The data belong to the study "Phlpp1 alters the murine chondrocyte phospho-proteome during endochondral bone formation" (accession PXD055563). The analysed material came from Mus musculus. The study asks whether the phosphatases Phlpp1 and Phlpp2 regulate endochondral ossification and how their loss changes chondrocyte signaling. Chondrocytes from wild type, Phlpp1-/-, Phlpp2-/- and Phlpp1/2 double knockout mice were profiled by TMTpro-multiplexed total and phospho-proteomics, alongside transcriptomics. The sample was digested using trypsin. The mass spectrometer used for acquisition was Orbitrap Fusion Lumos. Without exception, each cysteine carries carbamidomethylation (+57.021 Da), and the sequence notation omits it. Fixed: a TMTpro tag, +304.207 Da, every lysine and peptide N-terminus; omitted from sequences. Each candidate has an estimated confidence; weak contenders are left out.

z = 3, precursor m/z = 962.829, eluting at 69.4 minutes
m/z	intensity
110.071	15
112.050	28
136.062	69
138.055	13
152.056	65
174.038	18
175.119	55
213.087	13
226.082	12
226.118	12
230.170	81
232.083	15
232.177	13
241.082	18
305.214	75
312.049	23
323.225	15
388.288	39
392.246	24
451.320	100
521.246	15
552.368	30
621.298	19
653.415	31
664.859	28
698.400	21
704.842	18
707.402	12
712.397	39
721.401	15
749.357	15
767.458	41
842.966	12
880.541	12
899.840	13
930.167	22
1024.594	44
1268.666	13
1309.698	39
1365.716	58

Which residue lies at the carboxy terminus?
K (lysine).

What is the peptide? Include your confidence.
SCS(ph)QEKIPEDGSLNTTK
Chance of being right: 95%

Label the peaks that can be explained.
y1 +K 451.320
y2 +T 552.368
y3 +T 653.415
y4 +N 767.458
y5 +L 880.541
y7 +GS 1024.594
y9 +ED 1268.666
y10 +P 1365.716
b1 +S 392.246
b6(2+) 704.842
b3-H3PO4 621.298
b4-H3PO4 749.357
b7-H3PO4(2+) 712.397
prec-H3PO4(3+) 930.167
intact tag 305.214

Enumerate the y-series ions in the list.
y1, y2, y3, y4, y5, y7, y9 and y10.

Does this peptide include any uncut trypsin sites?
Count: 1. Location: after K6.

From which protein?
TGF-beta receptor type-2 (Tgfbr2, Q62312), residues 551 to 567.

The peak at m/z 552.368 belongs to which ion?
At m/z 552.368 the ion is y2, which denotes the last 2 residues (TK), charge 1+.